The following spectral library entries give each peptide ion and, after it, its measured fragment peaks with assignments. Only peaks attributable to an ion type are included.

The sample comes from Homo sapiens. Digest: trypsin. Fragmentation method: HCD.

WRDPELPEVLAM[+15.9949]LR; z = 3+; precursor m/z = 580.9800
(684.315, 999) b5
(797.399, 909) b6
(619.364, 528) y5
(506.280, 467) y4
(718.434, 466) y6
(555.365, 376) y5-CH4SO
(472.769, 373) y8^2+
(769.405, 364) y13-NH3^2+
(1023.496, 294) b8
(442.280, 269) y4-CH4SO
(654.435, 269) y6-CH4SO
(880.531, 255) y8-CH4SO
(847.476, 237) y7
(944.529, 208) y8
(783.479, 207) y7-CH4SO
(458.217, 194) b3
(656.322, 146) a5
(175.120, 107) y1
(435.242, 103) y3
(399.203, 79) b6^2+
(447.731, 78) b7^2+
How sure: firm, 99%

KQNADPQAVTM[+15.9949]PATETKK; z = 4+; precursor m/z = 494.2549
(557.269, 999) b5
(774.437, 774) y7
(606.348, 302) y5
(226.119, 228) int. PQ
(596.818, 222) y11^2+
(129.103, 154) y1-H2O
(387.722, 148) y7^2+
(442.240, 81) b4
(1022.528, 78) y9
(511.762, 77) y9^2+
(540.245, 70) b5-NH3
(473.254, 69) y13^3+
(782.380, 67) b7
(462.234, 66) y17^4+
(461.741, 62) y8^2+ M+1
(756.428, 59) y7-H2O
(249.090, 57) int. TM[+15.9949]
(461.237, 56) y8^2+
(652.336, 54) y12-NH3^2+
(240.134, 53) b2-NH3
(327.666, 44) b6^2+
(147.113, 39) y1
How sure: firm, 99%

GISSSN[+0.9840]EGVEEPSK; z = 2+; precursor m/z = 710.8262
(143.118, 999) a2
(331.197, 636) y3
(171.113, 376) b2
(745.373, 305) y7
(1250.535, 296) y12
(129.102, 258) y1-H2O
(1076.479, 203) y10
(589.284, 193) y5
(147.113, 169) y1
(874.413, 165) y8
(989.443, 158) y9
(1163.502, 149) y11
(258.145, 135) b3
(460.243, 118) y4
(234.145, 108) y2
(175.072, 97) int. SS
(688.349, 97) y6
(442.230, 96) y4-H2O
(157.061, 83) int. SS-H2O
(240.134, 83) b3-H2O
(327.167, 80) b4-H2O
(130.086, 75) y1-NH3
(377.131, 60) int. SSSN[+0.9840]
(147.077, 52) int. SS-CO
(625.772, 29) y12^2+
(102.056, 28) immonium E
(856.399, 25) y8-H2O
(332.108, 23) int. SN[+0.9840]E
(245.076, 22) int. N[+0.9840]E
(571.274, 19) y5-H2O
(203.065, 17) int. SN[+0.9840]
(345.178, 15) b4
(201.123, 15) int. IS
(229.118, 14) int. VE
(547.231, 14) b6
How sure: firm, 99%